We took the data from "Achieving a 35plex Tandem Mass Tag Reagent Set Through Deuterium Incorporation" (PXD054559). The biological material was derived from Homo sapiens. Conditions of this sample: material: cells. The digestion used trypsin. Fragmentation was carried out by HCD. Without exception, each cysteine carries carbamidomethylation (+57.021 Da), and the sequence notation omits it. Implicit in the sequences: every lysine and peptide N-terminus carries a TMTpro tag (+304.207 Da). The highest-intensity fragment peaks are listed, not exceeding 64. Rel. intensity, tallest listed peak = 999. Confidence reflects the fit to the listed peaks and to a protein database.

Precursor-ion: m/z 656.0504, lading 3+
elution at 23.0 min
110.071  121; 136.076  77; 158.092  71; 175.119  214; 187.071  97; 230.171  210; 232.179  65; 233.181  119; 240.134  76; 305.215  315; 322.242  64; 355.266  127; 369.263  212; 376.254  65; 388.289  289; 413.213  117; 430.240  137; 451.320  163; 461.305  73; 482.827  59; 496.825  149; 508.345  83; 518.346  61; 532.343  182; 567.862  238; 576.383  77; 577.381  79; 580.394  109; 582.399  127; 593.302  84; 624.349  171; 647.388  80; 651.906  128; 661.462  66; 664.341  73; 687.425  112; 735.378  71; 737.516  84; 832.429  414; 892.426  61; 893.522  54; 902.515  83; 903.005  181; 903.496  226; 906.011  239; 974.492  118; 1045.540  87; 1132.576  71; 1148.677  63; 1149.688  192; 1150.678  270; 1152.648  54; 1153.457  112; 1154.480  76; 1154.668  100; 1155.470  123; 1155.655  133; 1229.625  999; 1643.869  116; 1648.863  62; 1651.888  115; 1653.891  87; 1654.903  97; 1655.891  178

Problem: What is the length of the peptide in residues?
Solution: 14 residues in total.

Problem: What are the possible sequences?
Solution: KPSAAAPAAYPTGR, high, 99%

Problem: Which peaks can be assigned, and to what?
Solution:
- 136.076: imm. Y
- 158.092: y1-NH3
- 175.119: y1
- 240.134: internal-AAP
- 305.215: tag ion
- 369.263: b1^2
- 413.213: y4-NH3
- 430.240: y4
- 461.305: b3^2
- 496.825: b4^2
- 532.343: b5^2
- 567.862: b6^2
- 593.302: y5
- 651.906: b8^2
- 664.341: y6
- 687.425: b9^2
- 735.378: y7
- 737.516: b1
- 832.429: y8
- 974.492: y10
- 1045.540: y11
- 1132.576: y12
- 1229.625: y13

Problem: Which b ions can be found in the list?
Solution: b1, b3, b4, b5, b6, b8 and b9.